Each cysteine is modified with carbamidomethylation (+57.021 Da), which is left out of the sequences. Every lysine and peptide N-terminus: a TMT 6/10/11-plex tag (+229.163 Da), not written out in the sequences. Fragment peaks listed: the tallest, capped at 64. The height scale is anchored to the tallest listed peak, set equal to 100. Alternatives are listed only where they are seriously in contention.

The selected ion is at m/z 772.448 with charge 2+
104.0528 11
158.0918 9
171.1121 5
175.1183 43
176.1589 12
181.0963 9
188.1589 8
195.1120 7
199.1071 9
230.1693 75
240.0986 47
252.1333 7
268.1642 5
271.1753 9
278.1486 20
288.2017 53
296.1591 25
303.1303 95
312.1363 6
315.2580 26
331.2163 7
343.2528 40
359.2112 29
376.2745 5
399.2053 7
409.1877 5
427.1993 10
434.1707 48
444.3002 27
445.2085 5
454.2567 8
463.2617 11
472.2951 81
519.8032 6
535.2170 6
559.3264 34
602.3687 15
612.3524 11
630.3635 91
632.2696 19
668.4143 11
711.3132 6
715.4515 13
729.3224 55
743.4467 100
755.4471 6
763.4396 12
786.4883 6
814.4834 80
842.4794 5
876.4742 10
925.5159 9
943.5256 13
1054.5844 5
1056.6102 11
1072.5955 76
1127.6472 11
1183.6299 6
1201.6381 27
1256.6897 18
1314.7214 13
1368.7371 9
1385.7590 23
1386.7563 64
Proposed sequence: LEPVSSTLAELR (0.99)
Chemical formula: C65[13C]4H119N16[15N]O22; Calculated monoisotopic mass: 1542.8820 Da; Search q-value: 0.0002; Measured neutral mass: 1542.881 Da; Order taken from the database: P3-V4
Identified fragments:
158.0918 y1-NH3
175.1183 y1
230.1693 cleaved tag
271.1753 y2-NH3
288.2017 y2
315.2580 a1
343.2528 b1
444.3002 a2
472.2951 b2
668.4143 b4
755.4471 b5
763.4396 parent-H2O 2+
814.4834 a6
842.4794 b6
876.4742 y8
925.5159 b7-H2O
943.5256 b7
1054.5844 y10-H2O
1056.6102 b8
1072.5955 y10
1127.6472 b9
1183.6299 y11-H2O
1201.6381 y11
1256.6897 b10

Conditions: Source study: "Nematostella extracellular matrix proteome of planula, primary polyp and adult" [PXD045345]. Sample from Nematostella vectensis. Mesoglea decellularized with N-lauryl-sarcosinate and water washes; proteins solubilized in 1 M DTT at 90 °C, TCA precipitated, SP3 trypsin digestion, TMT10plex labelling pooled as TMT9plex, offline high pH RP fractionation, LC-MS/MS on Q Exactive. The sample: material: decellularized mesoglea (extracellular matrix). Proteins were proteolysed with trypsin. For these measurements the instrument was Q Exactive.